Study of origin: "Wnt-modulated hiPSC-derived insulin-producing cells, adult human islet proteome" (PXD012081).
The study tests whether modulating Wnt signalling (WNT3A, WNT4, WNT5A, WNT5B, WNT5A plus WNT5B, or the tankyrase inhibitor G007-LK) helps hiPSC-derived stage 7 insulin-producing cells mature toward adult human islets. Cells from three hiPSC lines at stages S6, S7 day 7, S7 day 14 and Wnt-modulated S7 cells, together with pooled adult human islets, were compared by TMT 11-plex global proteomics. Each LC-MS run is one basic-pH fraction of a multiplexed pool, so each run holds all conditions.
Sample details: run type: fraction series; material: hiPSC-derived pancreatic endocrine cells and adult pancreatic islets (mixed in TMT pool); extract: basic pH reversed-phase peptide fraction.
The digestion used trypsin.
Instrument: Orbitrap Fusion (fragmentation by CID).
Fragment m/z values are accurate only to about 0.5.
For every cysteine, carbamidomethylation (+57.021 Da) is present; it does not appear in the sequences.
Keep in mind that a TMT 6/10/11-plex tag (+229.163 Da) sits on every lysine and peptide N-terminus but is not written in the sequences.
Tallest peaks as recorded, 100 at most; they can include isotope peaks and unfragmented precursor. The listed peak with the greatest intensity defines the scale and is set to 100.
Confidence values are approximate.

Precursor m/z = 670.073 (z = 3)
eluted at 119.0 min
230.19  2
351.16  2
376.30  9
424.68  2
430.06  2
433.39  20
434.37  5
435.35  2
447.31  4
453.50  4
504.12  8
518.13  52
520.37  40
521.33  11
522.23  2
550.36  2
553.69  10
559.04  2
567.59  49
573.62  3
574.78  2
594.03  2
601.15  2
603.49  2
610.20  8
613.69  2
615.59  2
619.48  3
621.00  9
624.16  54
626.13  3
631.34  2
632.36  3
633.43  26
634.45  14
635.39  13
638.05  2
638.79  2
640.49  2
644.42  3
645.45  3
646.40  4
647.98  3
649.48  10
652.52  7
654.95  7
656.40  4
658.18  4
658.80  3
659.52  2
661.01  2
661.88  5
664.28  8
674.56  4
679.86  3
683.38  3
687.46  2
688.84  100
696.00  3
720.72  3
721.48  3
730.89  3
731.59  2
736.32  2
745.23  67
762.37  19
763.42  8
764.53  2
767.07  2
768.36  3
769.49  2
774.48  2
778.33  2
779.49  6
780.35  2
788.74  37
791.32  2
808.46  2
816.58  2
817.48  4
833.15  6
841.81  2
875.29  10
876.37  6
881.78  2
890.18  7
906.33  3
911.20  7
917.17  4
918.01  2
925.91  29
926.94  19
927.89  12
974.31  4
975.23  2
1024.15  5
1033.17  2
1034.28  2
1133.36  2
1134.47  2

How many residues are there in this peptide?
Residues: 12.

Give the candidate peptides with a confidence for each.
NKFGEVLEISGK
Est. probability: 0.99

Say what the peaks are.
mz,ion
376.30,y1
433.39,y2
434.37,y2 13C
518.13,b5²⁺
520.37,y3
521.33,y3 13C
567.59,b6²⁺
624.16,b7²⁺
633.43,y4
634.45,y4 13C
688.84,b8²⁺
745.23,b9²⁺
762.37,y5
763.42,y5 13C
788.74,b10²⁺
833.15,y11²⁺

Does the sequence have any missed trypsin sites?
Uncut after K2; total 1.